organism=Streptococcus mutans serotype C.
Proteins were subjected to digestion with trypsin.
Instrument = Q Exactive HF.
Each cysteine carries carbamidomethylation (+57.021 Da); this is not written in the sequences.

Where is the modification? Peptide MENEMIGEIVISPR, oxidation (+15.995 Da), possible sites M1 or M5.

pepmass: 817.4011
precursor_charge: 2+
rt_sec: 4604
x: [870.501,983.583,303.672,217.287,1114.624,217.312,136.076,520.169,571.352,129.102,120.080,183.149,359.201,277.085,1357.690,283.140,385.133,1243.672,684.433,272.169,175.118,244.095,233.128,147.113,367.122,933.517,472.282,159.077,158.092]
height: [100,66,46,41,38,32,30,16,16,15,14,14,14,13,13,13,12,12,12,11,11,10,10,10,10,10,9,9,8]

M1 accounts for b2+ at 277.085, b4+ at 520.169 and y10+ at 1114.624, which M5 cannot do. The site of modification is M1; the peptide is M(+15.99)ENEMIGEIVISPR.

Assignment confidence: almost certain
Ions assigned: 158.092 y1-NH3+ | 175.118 y1+ | 272.169 y2+ | 277.085 b2+ | 359.201 y3+ | 472.282 y4+ | 520.169 b4+ | 571.352 y5+ | 684.433 y6+ | 870.501 y8+ | 983.583 y9+ | 1114.624 y10+ | 1243.672 y11+ | 1357.690 y12+